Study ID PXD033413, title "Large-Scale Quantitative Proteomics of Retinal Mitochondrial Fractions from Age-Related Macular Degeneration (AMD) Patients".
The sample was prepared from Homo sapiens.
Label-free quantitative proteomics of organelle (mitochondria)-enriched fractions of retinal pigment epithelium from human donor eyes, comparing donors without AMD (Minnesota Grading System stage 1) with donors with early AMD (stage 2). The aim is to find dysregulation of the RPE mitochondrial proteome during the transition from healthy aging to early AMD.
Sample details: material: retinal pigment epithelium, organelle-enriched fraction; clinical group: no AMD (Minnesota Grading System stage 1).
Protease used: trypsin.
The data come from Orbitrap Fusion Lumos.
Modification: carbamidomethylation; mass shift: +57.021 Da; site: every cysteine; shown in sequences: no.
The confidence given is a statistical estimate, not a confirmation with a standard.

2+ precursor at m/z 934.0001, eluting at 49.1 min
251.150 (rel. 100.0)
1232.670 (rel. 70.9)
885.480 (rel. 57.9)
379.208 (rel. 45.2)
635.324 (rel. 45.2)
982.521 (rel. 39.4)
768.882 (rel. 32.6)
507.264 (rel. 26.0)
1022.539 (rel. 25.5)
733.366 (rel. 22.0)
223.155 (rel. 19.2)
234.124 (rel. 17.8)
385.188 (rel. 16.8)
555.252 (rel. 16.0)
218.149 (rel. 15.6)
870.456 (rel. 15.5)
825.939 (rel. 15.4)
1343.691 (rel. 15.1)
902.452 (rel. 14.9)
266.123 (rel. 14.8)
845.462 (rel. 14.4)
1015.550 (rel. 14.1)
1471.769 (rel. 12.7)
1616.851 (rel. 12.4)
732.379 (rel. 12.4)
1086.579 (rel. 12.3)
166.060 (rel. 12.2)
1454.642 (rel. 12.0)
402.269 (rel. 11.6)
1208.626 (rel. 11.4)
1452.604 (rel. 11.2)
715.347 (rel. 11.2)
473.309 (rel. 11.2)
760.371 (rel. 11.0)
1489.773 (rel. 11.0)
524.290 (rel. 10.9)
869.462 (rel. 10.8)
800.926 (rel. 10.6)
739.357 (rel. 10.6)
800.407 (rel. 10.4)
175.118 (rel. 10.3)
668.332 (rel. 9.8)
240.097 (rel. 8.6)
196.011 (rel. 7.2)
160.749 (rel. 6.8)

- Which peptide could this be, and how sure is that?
  LHQQQPLHPEWAALAK
Match probability: 99%
Not ruled out: none

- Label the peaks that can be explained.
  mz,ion
218.149,y_2
223.155,a_2
251.150,b_2
266.123,internal HQ
379.208,b_3
402.269,y_4
473.309,y_5
507.264,b_4
555.252,internal PEWAA
635.324,b_5
715.347,b_6-NH3
732.379,b_6
733.366,b_12²⁺
760.371,b_13-NH3²⁺
768.882,b_13²⁺
800.407,y_14-NH3²⁺
845.462,b_7
885.480,y_8
982.521,b_8
1022.539,y_9
1208.626,b_10
1232.670,y_11
1343.691,y_12-NH3
1471.769,y_13-NH3
1616.851,y_14